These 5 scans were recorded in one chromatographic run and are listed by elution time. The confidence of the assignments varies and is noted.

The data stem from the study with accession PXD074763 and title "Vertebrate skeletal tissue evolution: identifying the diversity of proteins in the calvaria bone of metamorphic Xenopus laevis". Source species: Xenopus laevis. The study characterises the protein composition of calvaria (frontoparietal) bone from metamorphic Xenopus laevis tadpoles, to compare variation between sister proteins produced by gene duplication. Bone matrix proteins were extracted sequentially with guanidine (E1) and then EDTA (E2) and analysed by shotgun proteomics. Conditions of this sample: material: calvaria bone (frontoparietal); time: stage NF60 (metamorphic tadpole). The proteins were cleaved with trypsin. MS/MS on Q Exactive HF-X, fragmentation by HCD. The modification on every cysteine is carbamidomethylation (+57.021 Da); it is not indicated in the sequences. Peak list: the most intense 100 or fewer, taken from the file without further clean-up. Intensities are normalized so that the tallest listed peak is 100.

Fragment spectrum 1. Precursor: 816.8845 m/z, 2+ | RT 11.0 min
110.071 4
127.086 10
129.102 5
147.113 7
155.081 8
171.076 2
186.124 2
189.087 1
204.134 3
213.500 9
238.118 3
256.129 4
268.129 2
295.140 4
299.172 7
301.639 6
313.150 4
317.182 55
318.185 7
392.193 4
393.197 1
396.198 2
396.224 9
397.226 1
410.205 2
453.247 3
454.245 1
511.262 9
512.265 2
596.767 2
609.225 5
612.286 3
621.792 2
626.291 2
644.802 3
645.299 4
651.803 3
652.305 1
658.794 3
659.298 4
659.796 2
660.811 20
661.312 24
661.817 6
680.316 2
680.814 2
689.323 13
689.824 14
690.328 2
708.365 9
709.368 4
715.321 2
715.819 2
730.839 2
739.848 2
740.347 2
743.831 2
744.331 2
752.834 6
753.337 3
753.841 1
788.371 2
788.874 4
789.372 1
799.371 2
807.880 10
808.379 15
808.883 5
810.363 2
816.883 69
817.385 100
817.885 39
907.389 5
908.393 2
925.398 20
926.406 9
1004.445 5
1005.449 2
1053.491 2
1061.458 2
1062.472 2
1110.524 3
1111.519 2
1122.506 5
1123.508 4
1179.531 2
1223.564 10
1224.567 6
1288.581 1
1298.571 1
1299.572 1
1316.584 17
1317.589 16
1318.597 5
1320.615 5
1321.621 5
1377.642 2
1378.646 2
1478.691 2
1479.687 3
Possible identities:
1. GPTGPP(ox)GKP(ox)GEDGHP(ox)GK 75%
2. none of these 25%
Peak identities: 147.113 = y1, 204.134 = y2, 317.182 = y3, 511.262 = y5, 626.291 = y6, 925.398 = y9, 1053.491 = y10, 1110.524 = y11, 1223.564 = y12, 612.286 = y12++, 1320.615 = y13, 660.811 = y13++, 1377.642 = y14, 689.323 = y14++, 1478.691 = y15, 739.848 = y15++, 788.371 = y16++, 155.081 = b2, 256.129 = b3, 313.150 = b4, 410.205 = b5, 708.365 = b8, 1122.506 = b12, 1179.531 = b13, 1316.584 = b14, 658.794 = b14++, 715.321 = b15++, 743.831 = b16++, 129.102 = y1-H2O, 186.124 = y2-H2O, 299.172 = y3-H2O, 907.389 = y9-H2O, 651.803 = y13-H2O++, 680.316 = y14-H2O++, 730.839 = y15-H2O++, 238.118 = b3-H2O, 295.140 = b4-H2O, 392.193 = b5-H2O, 1298.571 = b14-H2O, 127.086 = a2, 807.880 = precursor-H2O++, 816.883 = precursor++, 171.076 = internal P(ox)G, 268.129 = internal GPP(ox), 396.224 = internal PP(ox)GK, 609.225 = internal P(ox)GEDGH, 110.071 = imm(H), 318.185 = y3 isotope, 393.197 = b5-H2O isotope, 397.226 = internal PP(ox)GK isotope, 512.265 = y5 isotope, 652.305 = y13-H2O++ isotope, 659.298 = b14++ isotope, 659.796 = b14++ 2nd isotope, 661.312 = y13++ isotope, 661.817 = y13++ 2nd isotope, 680.814 = y14-H2O++ isotope, 689.824 = y14++ isotope, 690.328 = y14++ 2nd isotope, 709.368 = b8 isotope, 715.819 = b15++ isotope, 740.347 = y15++ isotope, 744.331 = b16++ isotope, 808.379 = precursor-H2O++ isotope, 808.883 = precursor-H2O++ 2nd isotope, 817.385 = precursor++ isotope, 817.885 = precursor++ 2nd isotope, 908.393 = y9-H2O isotope, 926.406 = y9 isotope, 1111.519 = y11 isotope, 1123.508 = b12 isotope, 1224.567 = y12 isotope, 1299.572 = b14-H2O isotope, 1317.589 = b14 isotope, 1318.597 = b14 2nd isotope, 1321.621 = y13 isotope, 1378.646 = y14 isotope, 1479.687 = y15 isotope

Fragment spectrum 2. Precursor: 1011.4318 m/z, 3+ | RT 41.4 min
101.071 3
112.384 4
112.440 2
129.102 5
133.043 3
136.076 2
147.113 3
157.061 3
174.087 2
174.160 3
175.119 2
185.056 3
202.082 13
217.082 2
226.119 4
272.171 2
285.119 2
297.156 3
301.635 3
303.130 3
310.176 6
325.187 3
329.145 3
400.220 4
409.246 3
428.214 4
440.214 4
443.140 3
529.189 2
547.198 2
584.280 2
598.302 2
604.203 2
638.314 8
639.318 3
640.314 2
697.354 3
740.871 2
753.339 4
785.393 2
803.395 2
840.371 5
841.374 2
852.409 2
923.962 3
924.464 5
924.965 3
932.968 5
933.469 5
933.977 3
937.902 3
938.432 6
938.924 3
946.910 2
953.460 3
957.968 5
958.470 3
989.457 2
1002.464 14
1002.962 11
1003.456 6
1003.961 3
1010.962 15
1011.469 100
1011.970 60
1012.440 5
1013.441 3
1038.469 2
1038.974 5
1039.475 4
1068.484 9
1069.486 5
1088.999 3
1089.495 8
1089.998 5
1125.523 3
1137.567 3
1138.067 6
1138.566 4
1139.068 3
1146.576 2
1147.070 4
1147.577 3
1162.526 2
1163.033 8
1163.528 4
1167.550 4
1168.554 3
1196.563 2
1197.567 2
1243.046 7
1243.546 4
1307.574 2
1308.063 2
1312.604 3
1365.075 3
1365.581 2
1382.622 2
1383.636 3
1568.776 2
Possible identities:
1. SNTDECFTAIQEDHADAICVDGGDVYK picked at isotope +2 98%
PTMs: only the fixed ones
Peak identities: 147.113 = y1, 310.176 = y2, 409.246 = y3, 638.314 = y6, 753.339 = y7, 852.409 = y8, 1125.523 = y10, 1196.563 = y11, 1382.622 = y13, 1038.469 = y19++, 1088.999 = y20++, 1162.526 = y21++, 202.082 = b2, 303.130 = b3, 547.198 = b5, 129.102 = y1-H2O, 937.902 = y17-NH3++, 185.056 = b2-NH3, 285.119 = b3-H2O, 529.189 = b5-H2O, 174.087 = a2, 329.145 = internal VDGG, 101.071 = imm(Q), 133.043 = imm(C(cam)), 136.076 = imm(Y), 639.318 = y6 isotope, 1038.974 = y19++ isotope, 1039.475 = y19++ 2nd isotope, 1089.495 = y20++ isotope, 1089.998 = y20++ 2nd isotope, 1163.033 = y21++ isotope, 1163.528 = y21++ 2nd isotope, 1197.567 = y11 isotope, 1383.636 = y13 isotope

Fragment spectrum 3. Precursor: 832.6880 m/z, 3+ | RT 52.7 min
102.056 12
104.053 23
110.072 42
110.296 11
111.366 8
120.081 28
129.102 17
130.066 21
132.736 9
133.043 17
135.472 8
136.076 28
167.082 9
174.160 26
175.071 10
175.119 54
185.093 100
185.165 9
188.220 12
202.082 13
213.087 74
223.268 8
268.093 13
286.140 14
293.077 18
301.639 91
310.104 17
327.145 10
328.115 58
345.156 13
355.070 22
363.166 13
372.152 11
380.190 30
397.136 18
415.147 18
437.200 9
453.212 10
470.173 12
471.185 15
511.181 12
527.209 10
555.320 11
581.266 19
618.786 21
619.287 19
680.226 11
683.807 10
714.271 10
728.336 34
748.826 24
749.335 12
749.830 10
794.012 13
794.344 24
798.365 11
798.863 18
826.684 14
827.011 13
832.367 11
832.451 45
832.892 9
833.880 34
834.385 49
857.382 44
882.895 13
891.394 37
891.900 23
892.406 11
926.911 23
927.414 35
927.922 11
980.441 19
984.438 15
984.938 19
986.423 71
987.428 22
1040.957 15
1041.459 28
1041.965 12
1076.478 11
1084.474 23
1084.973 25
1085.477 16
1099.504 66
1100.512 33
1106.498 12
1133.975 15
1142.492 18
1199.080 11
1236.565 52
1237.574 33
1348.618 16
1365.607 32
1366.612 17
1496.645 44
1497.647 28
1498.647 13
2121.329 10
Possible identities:
1. DPDSNNADAVMEHLEEFQYDR picked at isotope +1 99%
PTMs: none
Peak identities: 175.119 = y1, 453.212 = y3, 581.266 = y4, 728.336 = y5, 857.382 = y6, 986.423 = y7, 1099.504 = y8, 1236.565 = y9, 618.786 = y9++, 1365.607 = y10, 1496.645 = y11, 748.826 = y11++, 798.365 = y12++, 891.394 = y14++, 926.911 = y15++, 1040.957 = y17++, 1084.474 = y18++, 794.012 = y20+++, 213.087 = b2, 328.115 = b3, 415.147 = b4, 714.271 = b7, 310.104 = b3-H2O, 397.136 = b4-H2O, 511.181 = b5-H2O, 185.093 = a2, 826.684 = precursor-NH3+++, 202.082 = internal SN, 286.140 = internal DAV, 372.152 = internal NADA, 380.190 = internal EHL, 102.056 = imm(E), 104.053 = imm(M), 110.072 = imm(H), 120.081 = imm(F), 136.076 = imm(Y), 619.287 = y9++ isotope, 749.335 = y11++ isotope, 749.830 = y11++ 2nd isotope, 794.344 = y20+++ isotope, 798.863 = y12++ isotope, 827.011 = precursor-NH3+++ isotope, 891.900 = y14++ isotope, 892.406 = y14++ 2nd isotope, 927.414 = y15++ isotope, 927.922 = y15++ 2nd isotope, 987.428 = y7 isotope, 1041.459 = y17++ isotope, 1041.965 = y17++ 2nd isotope, 1084.973 = y18++ isotope, 1085.477 = y18++ 2nd isotope, 1100.512 = y8 isotope, 1237.574 = y9 isotope, 1366.612 = y10 isotope, 1497.647 = y11 isotope, 1498.647 = y11 2nd isotope

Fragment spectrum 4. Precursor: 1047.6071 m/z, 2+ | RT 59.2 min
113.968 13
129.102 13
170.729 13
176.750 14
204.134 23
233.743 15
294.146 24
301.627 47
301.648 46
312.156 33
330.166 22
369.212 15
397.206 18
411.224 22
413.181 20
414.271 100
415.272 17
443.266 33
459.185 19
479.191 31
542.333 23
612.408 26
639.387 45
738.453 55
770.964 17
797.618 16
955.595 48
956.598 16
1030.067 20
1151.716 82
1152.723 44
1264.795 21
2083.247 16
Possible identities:
1. EVTVGANSALPVPFVVVPIGK picked at isotope +1 90%
PTMs: none
Peak identities: 204.134 = y2, 414.271 = y4, 612.408 = y6, 955.595 = y9, 1151.716 = y11, 1264.795 = y12, 330.166 = b3, 129.102 = y1-H2O, 312.156 = b3-H2O, 411.224 = b4-H2O, 369.212 = internal SALP, 443.266 = internal VPFV, 542.333 = internal PFVVV, 639.387 = internal PVPFVV, 415.272 = y4 isotope, 956.598 = y9 isotope, 1152.723 = y11 isotope

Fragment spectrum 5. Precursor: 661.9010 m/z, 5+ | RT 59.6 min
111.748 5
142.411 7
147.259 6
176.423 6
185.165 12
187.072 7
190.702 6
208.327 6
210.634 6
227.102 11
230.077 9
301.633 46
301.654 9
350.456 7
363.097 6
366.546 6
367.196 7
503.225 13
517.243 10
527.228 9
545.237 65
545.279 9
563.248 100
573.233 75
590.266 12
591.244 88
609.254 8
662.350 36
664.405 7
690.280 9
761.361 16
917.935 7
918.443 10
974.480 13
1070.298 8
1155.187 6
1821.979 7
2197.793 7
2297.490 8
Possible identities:
1. IVDCDSPEANDAALEALHYINTN(deam)HHHGYK 30%
2. IVDCDSPEANDAALEALHYIN(deam)TNHHHGYK 25%
3. none of these 45%
Peak identities for the first candidate: 367.196 = y3, 761.361 = y12++, 917.935 = y15++, 974.480 = y16++, 690.280 = b6, 185.165 = a2, 918.443 = y15++ isotope